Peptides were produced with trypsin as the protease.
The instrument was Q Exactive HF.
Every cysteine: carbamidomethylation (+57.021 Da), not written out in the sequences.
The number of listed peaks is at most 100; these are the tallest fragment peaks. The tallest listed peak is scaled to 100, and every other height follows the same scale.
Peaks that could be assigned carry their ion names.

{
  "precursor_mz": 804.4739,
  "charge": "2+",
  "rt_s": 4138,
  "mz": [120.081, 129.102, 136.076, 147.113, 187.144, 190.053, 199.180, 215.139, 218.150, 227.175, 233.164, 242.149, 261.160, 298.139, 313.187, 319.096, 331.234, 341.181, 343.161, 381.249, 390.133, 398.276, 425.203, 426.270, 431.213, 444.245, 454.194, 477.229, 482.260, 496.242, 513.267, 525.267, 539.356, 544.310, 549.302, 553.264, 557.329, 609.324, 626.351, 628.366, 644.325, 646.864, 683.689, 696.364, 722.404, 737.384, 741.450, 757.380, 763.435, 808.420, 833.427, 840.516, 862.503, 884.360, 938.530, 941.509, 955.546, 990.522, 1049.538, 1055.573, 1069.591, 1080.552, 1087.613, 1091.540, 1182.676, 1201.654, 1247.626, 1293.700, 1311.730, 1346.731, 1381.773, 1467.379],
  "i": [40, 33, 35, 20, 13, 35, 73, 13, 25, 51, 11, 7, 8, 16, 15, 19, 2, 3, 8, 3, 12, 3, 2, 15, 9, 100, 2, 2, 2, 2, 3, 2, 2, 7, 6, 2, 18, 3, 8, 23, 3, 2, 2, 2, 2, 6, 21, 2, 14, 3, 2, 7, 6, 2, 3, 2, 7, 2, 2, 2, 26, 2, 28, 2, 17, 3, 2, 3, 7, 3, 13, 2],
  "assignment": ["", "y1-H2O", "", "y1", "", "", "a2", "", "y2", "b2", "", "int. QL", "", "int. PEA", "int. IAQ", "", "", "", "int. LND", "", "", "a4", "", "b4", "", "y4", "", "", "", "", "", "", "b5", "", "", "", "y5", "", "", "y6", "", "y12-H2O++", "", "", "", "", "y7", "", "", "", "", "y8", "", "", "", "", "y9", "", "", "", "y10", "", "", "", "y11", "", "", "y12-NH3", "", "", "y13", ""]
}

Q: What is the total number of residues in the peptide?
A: 15 amino acid residues.

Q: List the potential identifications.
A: LIAQLNDVLALPEAK - firm, 99%

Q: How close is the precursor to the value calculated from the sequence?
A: Calculated m/z 804.4720 implies an error of +2.4 ppm.

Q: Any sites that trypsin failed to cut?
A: No, none.

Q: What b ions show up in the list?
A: b2, b4 and b5.